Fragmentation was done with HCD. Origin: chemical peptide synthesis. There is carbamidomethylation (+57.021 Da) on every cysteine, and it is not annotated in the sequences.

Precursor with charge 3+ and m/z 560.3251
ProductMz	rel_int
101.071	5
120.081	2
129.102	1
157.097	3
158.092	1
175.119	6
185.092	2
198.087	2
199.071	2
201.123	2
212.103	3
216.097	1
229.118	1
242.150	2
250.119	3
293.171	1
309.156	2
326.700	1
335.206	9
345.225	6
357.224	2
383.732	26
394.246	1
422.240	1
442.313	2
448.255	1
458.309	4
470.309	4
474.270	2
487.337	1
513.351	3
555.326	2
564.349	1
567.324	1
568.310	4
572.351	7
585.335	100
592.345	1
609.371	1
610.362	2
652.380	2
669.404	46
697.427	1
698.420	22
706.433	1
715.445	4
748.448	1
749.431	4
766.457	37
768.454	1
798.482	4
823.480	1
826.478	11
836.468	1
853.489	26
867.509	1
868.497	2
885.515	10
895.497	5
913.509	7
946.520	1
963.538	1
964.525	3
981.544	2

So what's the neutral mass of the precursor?
1677.953 Da. Working: subtract the proton mass 1.00728 from the m/z, then multiply by 3.

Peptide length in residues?
The peptide is 15 residues long.

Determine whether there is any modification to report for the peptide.
No, none.

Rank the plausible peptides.
RLSLDIQSPPNIGLR [0.99]

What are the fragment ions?
imm(Q) = 101.07, int. SP-CO = 157.10, y1-NH3 = 158.09, y1 = 175.12, int. SP = 185.09, int. QS-H2O = 198.09, int. LS = 201.12, int. PN = 212.10, int. QS = 216.10, int. LD = 229.12, int. IQ = 242.15, b5(2+) = 293.17, int. PPN = 309.16, y6(2+) = 335.21, y3 = 345.23, b3 = 357.22, y7(2+) = 383.73, int. PPNI = 422.24, a4 = 442.31, b8-H2O(2+) = 448.26, y4 = 458.31, b4 = 470.31, y5-NH3 = 555.33, b5-H2O = 567.32, b5-NH3 = 568.31, y5 = 572.35, b5 = 585.34, int. PPNIGL = 592.35, y6-NH3 = 652.38, y6 = 669.40, b6 = 698.42, y7-NH3 = 749.43, y7 = 766.46, a7 = 798.48, b7 = 826.48, y8-NH3 = 836.47, y8 = 853.49, a8 = 885.52, b8-H2O = 895.50, b8 = 913.51, y9-H2O = 963.54, y9-NH3 = 964.53, y9 = 981.54

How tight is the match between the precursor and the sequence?
Taking 560.3248 as the calculated m/z, the error equals +0.5 ppm.

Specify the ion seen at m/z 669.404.
Ion: y6. m/z: 669.404. Corresponds to the last 6 residues (PNIGLR), charge 1+.